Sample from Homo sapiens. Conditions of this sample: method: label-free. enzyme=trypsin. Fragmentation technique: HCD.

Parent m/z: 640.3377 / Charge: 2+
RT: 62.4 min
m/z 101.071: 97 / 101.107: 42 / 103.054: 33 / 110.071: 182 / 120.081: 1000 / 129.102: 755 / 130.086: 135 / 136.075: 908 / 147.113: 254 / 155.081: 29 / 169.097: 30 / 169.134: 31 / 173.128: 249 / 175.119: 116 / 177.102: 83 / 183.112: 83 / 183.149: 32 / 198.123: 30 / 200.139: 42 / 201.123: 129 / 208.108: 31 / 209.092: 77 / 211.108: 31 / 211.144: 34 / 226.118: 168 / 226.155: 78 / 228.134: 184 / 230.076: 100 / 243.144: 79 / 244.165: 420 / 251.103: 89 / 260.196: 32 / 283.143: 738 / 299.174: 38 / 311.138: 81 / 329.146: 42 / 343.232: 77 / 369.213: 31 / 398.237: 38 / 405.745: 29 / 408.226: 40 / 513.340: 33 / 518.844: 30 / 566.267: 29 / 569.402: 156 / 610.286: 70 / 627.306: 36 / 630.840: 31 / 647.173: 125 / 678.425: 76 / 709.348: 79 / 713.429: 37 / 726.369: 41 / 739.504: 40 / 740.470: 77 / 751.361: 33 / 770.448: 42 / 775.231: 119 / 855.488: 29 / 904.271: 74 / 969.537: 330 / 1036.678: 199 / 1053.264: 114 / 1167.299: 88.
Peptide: FYNN(+0.98)VQGLVPK
Confidence: 0.90
Also possible: FYN(+0.98)NVQGLVPK (0.05)
Modified residues: deamidation on N4
Chemical formula: C60H90N14O17
Precursor error: +0.0 ppm
Explained intensity: 64%
Cleavages seen: 7 of 10
Source protein: Protein RRP5 homolog (PDCD11, Q14690)
Organism: Homo sapiens
Neutral mass: 1278.661 Da
Order taken from the database: F1-Y2, V5-Q6, G7-L8
Ions assigned for the leading candidate: Imm-F 120.081, Imm-Y 136.075, y1-H2O 129.102, a2 283.143, y2 244.165, y9 969.537, y1 147.113, internal-VQ 228.134, y1-NH3 130.086, internal-NN(+0.98) 230.076, Imm-Q 101.071, b2 311.138, y2-H2O 226.155, y3 343.232, y7 740.470, internal-VQ-CO 200.139, internal-NN(+0.98)V 329.146, Imm-K 101.107, internal-VQGL 398.237, y5 513.340, y8 855.488